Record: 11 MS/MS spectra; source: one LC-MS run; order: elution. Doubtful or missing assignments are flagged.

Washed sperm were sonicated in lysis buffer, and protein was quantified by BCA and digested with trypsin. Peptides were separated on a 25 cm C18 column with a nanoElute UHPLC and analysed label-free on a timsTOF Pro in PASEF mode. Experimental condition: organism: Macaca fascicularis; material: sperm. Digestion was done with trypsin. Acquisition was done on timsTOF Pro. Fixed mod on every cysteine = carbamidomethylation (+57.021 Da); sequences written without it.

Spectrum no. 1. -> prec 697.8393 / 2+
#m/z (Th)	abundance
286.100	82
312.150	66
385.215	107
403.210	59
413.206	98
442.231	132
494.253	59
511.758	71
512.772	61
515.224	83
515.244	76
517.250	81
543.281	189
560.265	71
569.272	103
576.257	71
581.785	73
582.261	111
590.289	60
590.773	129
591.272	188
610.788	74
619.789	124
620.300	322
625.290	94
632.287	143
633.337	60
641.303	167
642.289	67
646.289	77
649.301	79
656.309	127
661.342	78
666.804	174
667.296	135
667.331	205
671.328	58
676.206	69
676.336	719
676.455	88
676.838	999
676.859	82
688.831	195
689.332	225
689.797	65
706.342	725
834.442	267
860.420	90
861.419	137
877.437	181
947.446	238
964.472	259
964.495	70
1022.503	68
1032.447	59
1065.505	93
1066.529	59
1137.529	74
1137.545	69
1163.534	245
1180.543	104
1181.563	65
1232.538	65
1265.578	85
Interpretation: LTDTSK[Carbamyl]YTGTHK
Match confidence: very likely
Calculated mass: 1393.6838 Da
Peak annotations:
m/z 312.150: b3-H2O
m/z 385.215: y3
m/z 413.206: b4-H2O
m/z 442.231: y4
m/z 543.281: y5
m/z 582.261: y10-NH3++
m/z 590.773: y10++
m/z 591.272: y10++ M+1
m/z 632.287: y11-H2O++
m/z 641.303: y11++
m/z 671.328: b6-H2O
m/z 688.831: precursor-H2O++
m/z 689.332: precursor-NH3++
m/z 706.342: y6
m/z 860.420: y7-NH3
m/z 877.437: y7
m/z 947.446: y8-NH3
m/z 964.472: y8
m/z 1065.505: y9
m/z 1163.534: y10-NH3
m/z 1180.543: y10

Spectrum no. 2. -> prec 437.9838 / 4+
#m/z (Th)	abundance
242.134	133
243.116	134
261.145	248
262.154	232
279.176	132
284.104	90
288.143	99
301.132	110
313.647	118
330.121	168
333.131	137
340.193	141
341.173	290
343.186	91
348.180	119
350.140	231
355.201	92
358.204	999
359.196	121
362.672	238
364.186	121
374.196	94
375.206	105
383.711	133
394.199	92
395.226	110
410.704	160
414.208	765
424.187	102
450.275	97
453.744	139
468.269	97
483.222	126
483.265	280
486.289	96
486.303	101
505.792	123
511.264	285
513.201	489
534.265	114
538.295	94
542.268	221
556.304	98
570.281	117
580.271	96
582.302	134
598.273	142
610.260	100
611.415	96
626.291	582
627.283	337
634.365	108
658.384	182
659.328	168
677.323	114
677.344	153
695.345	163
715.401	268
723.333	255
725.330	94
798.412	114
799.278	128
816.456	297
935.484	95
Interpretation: PLYHPDPLTGTAKPNK
Match confidence: near certain
Calculated mass: 1747.9257 Da
Peak annotations:
m/z 279.176: y5++
m/z 358.204: y3
m/z 410.704: b7++
m/z 486.303: y4
m/z 511.264: b4
m/z 658.384: y6
m/z 695.345: a6
m/z 715.401: y7
m/z 723.333: b6
m/z 816.456: y8

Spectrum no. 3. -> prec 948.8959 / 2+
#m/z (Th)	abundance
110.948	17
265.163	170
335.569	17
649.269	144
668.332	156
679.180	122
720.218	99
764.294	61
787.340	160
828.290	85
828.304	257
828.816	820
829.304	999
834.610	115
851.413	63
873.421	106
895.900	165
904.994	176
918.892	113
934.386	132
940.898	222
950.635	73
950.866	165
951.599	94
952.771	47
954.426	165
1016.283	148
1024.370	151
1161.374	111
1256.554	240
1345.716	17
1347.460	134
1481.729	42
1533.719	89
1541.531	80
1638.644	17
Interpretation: LKPPNYCEMDGQCER
Match confidence: very likely
Calculated mass: 1895.7964 Da
Cleavage: one end was not made by the enzyme
Peak annotations:
m/z 649.269: y5
m/z 764.294: y6
m/z 828.304: y13++
m/z 873.421: b7
m/z 1024.370: y8
m/z 1347.460: y10
m/z 1541.531: y12-NH3

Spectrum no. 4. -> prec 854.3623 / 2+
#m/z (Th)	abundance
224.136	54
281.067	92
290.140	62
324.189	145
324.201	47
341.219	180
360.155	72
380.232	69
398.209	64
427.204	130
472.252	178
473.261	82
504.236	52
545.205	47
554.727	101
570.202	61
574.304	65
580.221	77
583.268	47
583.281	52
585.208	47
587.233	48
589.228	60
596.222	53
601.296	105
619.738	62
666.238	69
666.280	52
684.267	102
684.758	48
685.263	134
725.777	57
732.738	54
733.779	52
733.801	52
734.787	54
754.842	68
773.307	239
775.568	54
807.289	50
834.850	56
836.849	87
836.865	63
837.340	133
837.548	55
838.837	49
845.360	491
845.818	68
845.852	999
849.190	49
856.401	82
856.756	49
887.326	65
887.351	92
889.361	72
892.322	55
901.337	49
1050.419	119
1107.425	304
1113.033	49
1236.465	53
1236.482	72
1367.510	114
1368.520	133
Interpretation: QLVMEGYNWCHDR
Match confidence: near certain
Calculated mass: 1706.7293 Da
Cleavage: one end was not made by the enzyme
Peak annotations:
m/z 224.136: b2-H2O
m/z 324.189: b3-NH3
m/z 341.219: b3
m/z 360.155: VME internal
m/z 427.204: y3
m/z 472.252: b4
m/z 570.202: y4-NH3
m/z 583.281: b5-H2O
m/z 587.233: y4
m/z 601.296: b5
m/z 684.267: y10++
m/z 733.801: y11++
m/z 773.307: y5
m/z 845.360: precursor-H2O++
m/z 845.852: precursor-NH3++
m/z 887.351: y6
m/z 1050.419: y7
m/z 1107.425: y8
m/z 1236.482: y9
m/z 1367.510: y10
m/z 1368.520: y10 M+1

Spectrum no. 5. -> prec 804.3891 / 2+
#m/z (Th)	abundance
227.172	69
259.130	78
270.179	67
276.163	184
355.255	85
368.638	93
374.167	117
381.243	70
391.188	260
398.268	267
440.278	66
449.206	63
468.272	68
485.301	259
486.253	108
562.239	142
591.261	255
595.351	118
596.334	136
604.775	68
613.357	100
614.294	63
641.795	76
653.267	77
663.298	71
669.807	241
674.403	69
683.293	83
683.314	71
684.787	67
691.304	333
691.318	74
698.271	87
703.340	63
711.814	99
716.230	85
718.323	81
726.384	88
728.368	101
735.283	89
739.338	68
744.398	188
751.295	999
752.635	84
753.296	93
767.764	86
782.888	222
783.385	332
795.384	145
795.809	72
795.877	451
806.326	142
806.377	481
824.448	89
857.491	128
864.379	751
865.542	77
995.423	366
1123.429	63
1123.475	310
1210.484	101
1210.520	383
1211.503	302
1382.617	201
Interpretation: IIK[Carbamyl]SQMICAEDTR
Match confidence: very likely
Calculated mass: 1606.7807 Da
Peak annotations:
m/z 227.172: b2
m/z 276.163: y2
m/z 374.167: y3-NH3
m/z 381.243: b3-NH3
m/z 391.188: y3
m/z 398.268: b3
m/z 468.272: b4-NH3
m/z 485.301: b4
m/z 562.239: y9++
m/z 591.261: y5
m/z 595.351: b5-H2O
m/z 596.334: b5-NH3
m/z 613.357: b5
m/z 691.318: y11++
m/z 726.384: b6-H2O
m/z 739.338: y12-NH3++
m/z 744.398: b6
m/z 751.295: y6
m/z 795.384: precursor-H2O++
m/z 795.877: precursor-NH3++
m/z 857.491: b7
m/z 864.379: y7
m/z 995.423: y8
m/z 1123.475: y9
m/z 1210.520: y10

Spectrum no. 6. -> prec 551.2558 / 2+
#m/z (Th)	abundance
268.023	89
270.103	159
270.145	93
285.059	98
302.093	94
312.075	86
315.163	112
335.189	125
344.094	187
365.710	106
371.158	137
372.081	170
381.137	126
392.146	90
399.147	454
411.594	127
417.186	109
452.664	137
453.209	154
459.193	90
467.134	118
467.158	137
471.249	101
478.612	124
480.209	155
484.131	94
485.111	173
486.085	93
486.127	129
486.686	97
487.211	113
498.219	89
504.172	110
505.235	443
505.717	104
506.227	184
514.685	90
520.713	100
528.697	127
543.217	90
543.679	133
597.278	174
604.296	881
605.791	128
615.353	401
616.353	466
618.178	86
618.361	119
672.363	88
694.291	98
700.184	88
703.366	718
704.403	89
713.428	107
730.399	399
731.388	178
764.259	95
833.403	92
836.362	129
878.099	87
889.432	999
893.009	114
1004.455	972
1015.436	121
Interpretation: PDGEVVGDSAR
Match confidence: near certain
Calculated mass: 1100.5098 Da
Cleavage: one end was not made by the enzyme
Peak annotations:
m/z 270.103: b3
m/z 302.093: DGE internal
m/z 381.137: b4-H2O
m/z 399.147: b4
m/z 480.209: b5-H2O
m/z 498.219: b5
m/z 505.235: y5
m/z 597.278: b6
m/z 604.296: y6
m/z 703.366: y7
m/z 889.432: y9
m/z 1004.455: y10

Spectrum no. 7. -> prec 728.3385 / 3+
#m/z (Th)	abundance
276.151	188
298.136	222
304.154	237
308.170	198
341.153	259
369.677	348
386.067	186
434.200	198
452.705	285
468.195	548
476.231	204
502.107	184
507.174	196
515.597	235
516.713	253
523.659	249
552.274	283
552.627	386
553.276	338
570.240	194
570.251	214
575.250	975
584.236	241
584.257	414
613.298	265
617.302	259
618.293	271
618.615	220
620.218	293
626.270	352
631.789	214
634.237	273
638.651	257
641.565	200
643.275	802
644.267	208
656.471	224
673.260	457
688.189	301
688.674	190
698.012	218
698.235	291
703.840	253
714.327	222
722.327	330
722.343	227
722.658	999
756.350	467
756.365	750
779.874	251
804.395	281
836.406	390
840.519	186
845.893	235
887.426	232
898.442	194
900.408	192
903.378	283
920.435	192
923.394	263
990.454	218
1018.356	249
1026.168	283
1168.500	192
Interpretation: CGIHTGPLEDSLFLDHSER
Match confidence: likely
Peak annotations:
m/z 308.170: GIH internal
m/z 369.677: y6-H2O++
m/z 468.195: b4
m/z 552.274: y9++
m/z 575.250: b11-H2O++
m/z 584.257: b11++
m/z 618.293: y16+++
m/z 626.270: b6
m/z 631.789: b12-H2O++
m/z 643.275: y5
m/z 714.327: b13++
m/z 722.343: precursor-H2O+++
m/z 722.658: precursor-NH3+++
m/z 756.365: y6
m/z 836.406: b8

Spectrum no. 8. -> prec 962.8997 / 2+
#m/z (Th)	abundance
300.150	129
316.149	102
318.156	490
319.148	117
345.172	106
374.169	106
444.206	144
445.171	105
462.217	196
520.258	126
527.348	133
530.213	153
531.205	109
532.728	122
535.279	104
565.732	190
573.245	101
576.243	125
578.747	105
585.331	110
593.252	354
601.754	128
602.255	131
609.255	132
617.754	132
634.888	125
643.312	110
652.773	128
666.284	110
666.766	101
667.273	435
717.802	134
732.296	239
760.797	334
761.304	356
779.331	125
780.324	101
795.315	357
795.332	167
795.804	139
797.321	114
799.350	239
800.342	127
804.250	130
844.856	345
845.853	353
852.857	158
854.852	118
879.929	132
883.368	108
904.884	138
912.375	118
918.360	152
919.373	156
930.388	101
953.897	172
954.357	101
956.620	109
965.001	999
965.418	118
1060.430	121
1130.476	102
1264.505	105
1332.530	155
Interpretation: ASSHSTDLMEAMAMGSVEA
Match confidence: likely
Peak annotations:
m/z 300.150: y3-H2O
m/z 316.149: SVE internal
m/z 374.169: LME internal
m/z 444.206: y5-H2O
m/z 462.217: y5
m/z 530.213: b10++
m/z 565.732: b11++
m/z 593.252: y6
m/z 666.766: b13++
m/z 732.296: b14++
m/z 760.797: b15++
m/z 761.304: b15++ M+1
m/z 795.315: b16-H2O++
m/z 795.332: y8
m/z 799.350: b8
m/z 844.856: b17-H2O++
m/z 912.375: b9-H2O
m/z 918.360: b18++
m/z 930.388: b9
m/z 953.897: precursor-H2O++
m/z 1130.476: b11
m/z 1332.530: b13

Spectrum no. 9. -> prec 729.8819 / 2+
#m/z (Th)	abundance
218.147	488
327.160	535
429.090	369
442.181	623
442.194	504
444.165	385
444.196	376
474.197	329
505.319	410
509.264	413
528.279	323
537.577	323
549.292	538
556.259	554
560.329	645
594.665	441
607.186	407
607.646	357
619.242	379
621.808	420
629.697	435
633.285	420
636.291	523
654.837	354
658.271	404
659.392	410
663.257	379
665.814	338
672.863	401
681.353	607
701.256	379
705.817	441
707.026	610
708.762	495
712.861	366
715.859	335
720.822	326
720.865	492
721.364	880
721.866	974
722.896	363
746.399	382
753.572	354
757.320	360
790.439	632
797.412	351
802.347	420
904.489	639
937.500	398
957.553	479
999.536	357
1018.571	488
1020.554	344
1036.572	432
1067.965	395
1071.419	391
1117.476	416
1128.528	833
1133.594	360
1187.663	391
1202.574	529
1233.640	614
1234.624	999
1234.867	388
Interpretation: PQTDLNMVTQLAK
Match confidence: near certain
Calculated mass: 1457.7548 Da
Cleavage: one end was not made by the enzyme
Peak annotations:
m/z 218.147: y2
m/z 327.160: b3
m/z 442.194: b4
m/z 474.197: DLNM internal
m/z 560.329: y5
m/z 659.392: y6
m/z 681.353: y12++
m/z 720.865: precursor-H2O++
m/z 721.364: precursor-NH3++
m/z 721.866: precursor-NH3++ M+1
m/z 790.439: y7
m/z 904.489: y8
m/z 1128.528: b10
m/z 1233.640: y11

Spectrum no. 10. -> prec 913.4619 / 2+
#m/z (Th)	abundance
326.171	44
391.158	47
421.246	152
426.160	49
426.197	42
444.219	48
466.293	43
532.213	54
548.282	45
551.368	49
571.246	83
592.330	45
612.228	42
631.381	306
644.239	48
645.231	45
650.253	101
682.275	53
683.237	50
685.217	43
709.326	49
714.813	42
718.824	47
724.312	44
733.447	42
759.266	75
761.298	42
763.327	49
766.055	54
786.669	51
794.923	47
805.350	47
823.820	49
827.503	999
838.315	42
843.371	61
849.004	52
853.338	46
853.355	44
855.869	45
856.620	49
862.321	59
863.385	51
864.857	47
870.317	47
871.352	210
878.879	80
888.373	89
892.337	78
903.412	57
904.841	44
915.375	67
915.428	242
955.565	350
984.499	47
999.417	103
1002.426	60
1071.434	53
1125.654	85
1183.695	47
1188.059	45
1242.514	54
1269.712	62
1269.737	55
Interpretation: T[Dehydrated]YYM[Oxidation]SGGLQPVPIVFR
Match confidence: long shot
Peak annotations:
m/z 421.246: y3
m/z 631.381: y5
m/z 644.239: b5
m/z 683.237: b6-H2O
m/z 827.503: y7
m/z 853.355: b8-H2O
m/z 871.352: b8
m/z 955.565: y8
m/z 999.417: b9
m/z 1125.654: y10
m/z 1269.737: y12

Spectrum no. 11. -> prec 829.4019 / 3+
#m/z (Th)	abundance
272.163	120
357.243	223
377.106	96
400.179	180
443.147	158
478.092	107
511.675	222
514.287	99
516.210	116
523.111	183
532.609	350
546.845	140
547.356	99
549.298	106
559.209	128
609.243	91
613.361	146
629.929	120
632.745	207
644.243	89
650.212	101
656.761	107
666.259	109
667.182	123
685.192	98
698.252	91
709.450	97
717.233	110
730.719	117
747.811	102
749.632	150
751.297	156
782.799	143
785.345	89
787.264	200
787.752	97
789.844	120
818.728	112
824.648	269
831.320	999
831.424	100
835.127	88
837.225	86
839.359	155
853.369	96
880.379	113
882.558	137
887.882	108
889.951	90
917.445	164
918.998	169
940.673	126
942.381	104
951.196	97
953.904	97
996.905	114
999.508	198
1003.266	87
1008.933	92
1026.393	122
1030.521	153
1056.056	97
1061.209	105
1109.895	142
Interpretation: CSEICGANHSFMPIVAELIPLK
Match confidence: likely
Peak annotations:
m/z 357.243: y3
m/z 377.106: b3
m/z 546.845: y10++
m/z 650.212: b5
m/z 882.558: y8
m/z 1008.933: b18++